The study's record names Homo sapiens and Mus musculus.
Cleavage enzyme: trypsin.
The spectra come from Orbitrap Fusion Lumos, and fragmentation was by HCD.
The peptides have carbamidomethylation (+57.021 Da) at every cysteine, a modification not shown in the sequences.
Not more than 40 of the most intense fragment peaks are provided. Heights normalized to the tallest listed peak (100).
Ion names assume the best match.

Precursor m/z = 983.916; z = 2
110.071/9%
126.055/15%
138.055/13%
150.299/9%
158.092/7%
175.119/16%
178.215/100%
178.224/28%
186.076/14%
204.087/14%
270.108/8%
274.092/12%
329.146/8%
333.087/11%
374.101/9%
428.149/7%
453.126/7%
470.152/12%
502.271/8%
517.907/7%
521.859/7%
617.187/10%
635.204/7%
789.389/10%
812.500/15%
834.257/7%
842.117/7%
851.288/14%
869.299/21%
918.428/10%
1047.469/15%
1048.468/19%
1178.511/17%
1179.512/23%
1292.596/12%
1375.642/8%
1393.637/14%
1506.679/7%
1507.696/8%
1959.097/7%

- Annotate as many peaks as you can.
  m/z 175.12: y(1)
m/z 502.27: y(4)
m/z 789.39: y(7)
m/z 918.43: y(8)
m/z 1047.47: y(9)
m/z 1178.51: y(10)
m/z 1506.68: y(13)
m/z 333.09: b(3)
m/z 158.09: y(1)-NH3
m/z 1048.47: y(9) M+1
m/z 1179.51: y(10) M+1

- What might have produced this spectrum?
  1. CGDQNTLMEESAEQAQR, probability 0.99

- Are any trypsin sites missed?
  No missed cleavages.